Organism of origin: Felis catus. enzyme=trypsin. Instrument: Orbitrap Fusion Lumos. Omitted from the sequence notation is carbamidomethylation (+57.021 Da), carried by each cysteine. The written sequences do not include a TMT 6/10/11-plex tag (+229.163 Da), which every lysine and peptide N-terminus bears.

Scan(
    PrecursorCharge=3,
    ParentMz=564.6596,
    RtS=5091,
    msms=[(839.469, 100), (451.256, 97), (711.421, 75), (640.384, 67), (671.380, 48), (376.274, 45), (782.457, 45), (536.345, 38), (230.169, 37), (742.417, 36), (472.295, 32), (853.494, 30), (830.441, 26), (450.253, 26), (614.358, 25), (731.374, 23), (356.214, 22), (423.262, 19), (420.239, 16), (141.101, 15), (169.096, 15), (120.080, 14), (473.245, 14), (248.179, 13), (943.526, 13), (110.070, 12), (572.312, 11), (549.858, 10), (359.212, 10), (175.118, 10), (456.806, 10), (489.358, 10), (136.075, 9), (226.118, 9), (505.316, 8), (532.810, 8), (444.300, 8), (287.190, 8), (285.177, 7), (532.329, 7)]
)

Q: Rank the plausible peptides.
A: ELPAAAAPAGPASLAR (high, 99%)

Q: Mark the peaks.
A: y1 = 175.118; y6 = 614.358; y7 = 671.380; y8 = 742.417; y9 = 839.469; y9(2+) = 420.239; b1 = 359.212; b2 = 472.295; b4 = 640.384; b5 = 711.421; b6 = 782.457; b7 = 853.494; a2 = 444.300; int. PA-CO = 141.101; int. PA = 169.096; int. PAG = 226.118; tag ion = 230.169

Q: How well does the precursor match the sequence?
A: Taking 564.6596 as the calculated m/z, the error equals 0.0 ppm.

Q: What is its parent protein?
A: 6-phosphogluconolactonase (PGLS, A0ABI8AAY0), residues 57 to 72.

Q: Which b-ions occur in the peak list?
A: b1, b2, b4, b5, b6 and b7.